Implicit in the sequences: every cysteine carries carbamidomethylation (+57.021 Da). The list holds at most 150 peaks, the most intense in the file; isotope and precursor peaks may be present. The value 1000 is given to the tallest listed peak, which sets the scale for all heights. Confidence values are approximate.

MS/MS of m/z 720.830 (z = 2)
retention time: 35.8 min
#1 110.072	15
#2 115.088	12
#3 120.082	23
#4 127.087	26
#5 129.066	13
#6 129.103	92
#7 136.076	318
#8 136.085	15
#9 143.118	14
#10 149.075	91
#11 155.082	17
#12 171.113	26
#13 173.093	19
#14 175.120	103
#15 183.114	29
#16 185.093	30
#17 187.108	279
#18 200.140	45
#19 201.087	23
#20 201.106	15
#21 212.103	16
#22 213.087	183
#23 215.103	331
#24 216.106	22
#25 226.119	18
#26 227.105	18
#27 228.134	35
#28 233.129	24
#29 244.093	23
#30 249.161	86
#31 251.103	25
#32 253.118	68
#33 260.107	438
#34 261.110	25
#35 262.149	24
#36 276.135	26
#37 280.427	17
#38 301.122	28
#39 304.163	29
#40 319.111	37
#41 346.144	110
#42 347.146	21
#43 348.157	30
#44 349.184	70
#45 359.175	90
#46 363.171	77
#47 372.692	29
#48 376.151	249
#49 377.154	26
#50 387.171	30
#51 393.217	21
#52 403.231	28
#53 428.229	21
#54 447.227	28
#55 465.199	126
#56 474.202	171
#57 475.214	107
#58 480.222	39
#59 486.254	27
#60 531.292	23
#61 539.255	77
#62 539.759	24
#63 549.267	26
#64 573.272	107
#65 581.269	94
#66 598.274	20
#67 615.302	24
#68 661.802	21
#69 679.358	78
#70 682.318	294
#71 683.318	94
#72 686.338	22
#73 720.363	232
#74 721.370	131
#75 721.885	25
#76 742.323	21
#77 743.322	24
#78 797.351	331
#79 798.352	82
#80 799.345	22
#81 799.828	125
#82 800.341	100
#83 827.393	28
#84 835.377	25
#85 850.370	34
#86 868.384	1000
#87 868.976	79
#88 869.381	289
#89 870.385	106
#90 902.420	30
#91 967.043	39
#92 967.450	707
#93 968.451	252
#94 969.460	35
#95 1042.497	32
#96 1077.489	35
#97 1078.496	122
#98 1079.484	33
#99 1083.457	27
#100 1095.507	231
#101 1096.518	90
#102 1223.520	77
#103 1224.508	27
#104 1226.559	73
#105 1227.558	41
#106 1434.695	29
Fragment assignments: {"175.120": "y1", "262.149": "y2", "349.184": "y3", "480.222": "y4", "581.269": "y5", "682.318": "y6", "797.351": "y7", "868.384": "y8", "967.450": "y9", "1095.507": "y10", "1226.559": "y11", "215.103": "b2", "346.144": "b3", "474.202": "b4", "573.272": "b5", "850.370": "y8-H2O", "1077.489": "y10-H2O", "1078.496": "y10-NH3", "539.255": "y10-H2O^2", "742.323": "b7-NH3", "187.108": "a2", "143.118": "internal VA-CO", "171.113": "internal VA", "200.140": "internal QV-CO", "228.134": "internal QV", "260.107": "internal MQ", "359.175": "internal VMQ", "216.106": "b2 isotope", "261.110": "internal MQ isotope", "347.146": "b3 isotope", "539.759": "y10-H2O^2 isotope", "683.318": "y6 isotope", "798.352": "y7 isotope", "869.381": "y8 isotope", "870.385": "y8 2nd isotope", "968.451": "y9 isotope", "969.460": "y9 2nd isotope", "1096.518": "y10 isotope", "1227.558": "y11 isotope"}
Top candidate: DVMQVAN[Deamidated]TTMSSR [confident, 99%]
Mods: deamidation on N7
Molecular formula: C56H97N17O23S2
Bond coverage: 11 of 12
Protein match: Insulin-like growth factor 1 receptor (IGF1R, P08069)
Protein's organism: Homo sapiens
Order taken from the database: D1-V2

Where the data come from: The sample material stems from Homo sapiens. The peptides result from digestion with trypsin. Fragmentation was done with HCD.